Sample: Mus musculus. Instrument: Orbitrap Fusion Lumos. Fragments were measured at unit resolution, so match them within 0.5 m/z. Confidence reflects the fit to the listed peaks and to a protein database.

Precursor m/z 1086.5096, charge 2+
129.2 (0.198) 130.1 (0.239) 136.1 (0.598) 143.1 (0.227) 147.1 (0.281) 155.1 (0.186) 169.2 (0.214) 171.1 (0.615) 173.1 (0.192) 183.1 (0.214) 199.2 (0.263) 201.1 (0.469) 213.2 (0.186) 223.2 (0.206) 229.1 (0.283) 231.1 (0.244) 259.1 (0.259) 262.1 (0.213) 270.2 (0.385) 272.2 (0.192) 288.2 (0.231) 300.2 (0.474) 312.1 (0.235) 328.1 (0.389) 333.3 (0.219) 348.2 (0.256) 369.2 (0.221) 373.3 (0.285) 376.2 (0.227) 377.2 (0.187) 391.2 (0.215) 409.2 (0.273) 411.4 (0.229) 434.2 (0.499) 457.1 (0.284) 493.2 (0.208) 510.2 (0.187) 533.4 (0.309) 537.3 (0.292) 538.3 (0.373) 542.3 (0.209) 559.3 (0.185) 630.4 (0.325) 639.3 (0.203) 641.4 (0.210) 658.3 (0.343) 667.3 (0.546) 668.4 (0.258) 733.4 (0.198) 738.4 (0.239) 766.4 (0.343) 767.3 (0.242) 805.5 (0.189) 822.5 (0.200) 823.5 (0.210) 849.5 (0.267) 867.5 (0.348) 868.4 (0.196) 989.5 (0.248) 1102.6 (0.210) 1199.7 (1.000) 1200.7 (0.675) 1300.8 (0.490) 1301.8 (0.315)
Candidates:
1. VAEFNNVTPLS[+79.9663]EEEVTSVK	fairly confident, 95%
Molecular formula: C91H147N22O37P
Precursor error: +0.5 ppm
Protein: Microtubule-associated protein 4 (Map4, P27546)
Peak identities:
147.1,y1
333.3,y3
434.2,y4
533.4,y5
171.1,b2
300.2,b3
129.2,y1-H2O
130.1,y1-NH3
229.1,y2-NH3
989.5,y9-H3PO4
1102.6,y10-H3PO4
1199.7,y11-H3PO4
1300.8,y12-H3PO4
658.3,b6-NH3
143.1,a2
272.2,a3
1301.8,y12-H3PO4+i